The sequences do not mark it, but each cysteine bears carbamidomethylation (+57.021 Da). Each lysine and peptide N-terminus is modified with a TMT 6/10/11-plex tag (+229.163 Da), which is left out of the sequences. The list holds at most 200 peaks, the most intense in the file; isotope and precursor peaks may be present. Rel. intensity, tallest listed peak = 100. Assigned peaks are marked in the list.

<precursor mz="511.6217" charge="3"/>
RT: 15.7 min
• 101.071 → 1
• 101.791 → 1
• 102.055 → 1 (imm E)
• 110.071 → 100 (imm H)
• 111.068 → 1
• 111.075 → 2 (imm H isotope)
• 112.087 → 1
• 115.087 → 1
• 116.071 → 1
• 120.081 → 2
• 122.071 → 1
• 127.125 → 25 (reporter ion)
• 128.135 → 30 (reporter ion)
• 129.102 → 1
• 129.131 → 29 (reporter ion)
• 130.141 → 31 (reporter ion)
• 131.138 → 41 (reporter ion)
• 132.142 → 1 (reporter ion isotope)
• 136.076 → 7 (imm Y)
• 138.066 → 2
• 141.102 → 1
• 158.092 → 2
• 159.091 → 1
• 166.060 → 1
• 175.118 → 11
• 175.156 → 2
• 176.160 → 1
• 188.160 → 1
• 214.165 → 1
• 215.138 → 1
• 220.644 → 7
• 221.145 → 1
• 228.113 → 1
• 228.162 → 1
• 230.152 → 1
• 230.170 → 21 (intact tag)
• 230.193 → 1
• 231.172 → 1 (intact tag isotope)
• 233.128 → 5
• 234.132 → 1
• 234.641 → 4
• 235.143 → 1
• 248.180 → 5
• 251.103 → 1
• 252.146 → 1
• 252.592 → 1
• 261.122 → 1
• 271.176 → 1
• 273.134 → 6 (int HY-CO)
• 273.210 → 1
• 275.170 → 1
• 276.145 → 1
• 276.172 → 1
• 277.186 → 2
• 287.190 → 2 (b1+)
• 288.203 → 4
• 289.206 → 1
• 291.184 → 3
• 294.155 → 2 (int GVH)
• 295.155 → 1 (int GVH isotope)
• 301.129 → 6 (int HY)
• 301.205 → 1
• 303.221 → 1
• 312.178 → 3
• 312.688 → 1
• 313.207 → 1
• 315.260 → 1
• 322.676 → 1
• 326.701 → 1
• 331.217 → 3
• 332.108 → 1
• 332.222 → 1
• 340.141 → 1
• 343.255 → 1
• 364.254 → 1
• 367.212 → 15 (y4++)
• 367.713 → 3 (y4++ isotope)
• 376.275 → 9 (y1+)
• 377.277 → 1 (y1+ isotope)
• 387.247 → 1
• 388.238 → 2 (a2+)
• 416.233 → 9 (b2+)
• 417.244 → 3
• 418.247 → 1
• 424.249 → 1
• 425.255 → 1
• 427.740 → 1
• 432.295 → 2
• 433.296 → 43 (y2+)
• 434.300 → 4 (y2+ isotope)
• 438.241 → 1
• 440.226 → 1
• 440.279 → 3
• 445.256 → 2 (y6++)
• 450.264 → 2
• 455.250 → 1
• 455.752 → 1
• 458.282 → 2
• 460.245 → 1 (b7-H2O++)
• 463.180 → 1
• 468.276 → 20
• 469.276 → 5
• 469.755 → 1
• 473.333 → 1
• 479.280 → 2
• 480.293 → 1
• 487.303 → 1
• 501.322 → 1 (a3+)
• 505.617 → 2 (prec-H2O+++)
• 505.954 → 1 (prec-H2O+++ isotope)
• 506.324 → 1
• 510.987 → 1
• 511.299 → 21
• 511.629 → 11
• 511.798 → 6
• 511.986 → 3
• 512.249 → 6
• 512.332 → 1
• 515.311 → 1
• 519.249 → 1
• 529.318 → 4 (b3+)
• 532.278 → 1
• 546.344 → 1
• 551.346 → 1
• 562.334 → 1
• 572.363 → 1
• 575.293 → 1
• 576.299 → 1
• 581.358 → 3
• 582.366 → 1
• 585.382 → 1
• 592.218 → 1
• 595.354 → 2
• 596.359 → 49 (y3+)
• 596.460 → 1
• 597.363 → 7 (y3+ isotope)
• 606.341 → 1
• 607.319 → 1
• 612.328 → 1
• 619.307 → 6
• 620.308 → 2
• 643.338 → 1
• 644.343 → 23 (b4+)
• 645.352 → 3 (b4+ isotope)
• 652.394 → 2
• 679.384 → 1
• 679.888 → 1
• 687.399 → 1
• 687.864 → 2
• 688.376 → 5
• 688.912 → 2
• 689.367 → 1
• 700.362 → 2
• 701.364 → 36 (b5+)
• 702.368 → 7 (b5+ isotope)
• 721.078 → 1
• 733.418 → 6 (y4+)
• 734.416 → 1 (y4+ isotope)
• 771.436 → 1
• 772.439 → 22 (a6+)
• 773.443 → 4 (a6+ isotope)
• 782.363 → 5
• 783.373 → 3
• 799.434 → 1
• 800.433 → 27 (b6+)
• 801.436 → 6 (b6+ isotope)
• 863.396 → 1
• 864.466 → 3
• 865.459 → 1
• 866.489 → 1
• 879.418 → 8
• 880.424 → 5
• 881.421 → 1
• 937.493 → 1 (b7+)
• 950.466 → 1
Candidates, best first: {"GEIDGVHYGK": "99%"}
Precursor mass error: +2.1 ppm
Bond coverage: 9 of 9
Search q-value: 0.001
Species: Gallus gallus
Observed mass: 1531.843 Da
Stretches of unproven order: none

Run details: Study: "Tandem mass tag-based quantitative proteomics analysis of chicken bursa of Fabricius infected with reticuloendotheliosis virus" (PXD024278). The analysed material came from Gallus gallus. The sample: strain: specific-pathogen-free chicken; material: bursa of Fabricius; fraction: 8. Digested with trypsin. Instrument: Q Exactive Plus (fragmentation by HCD).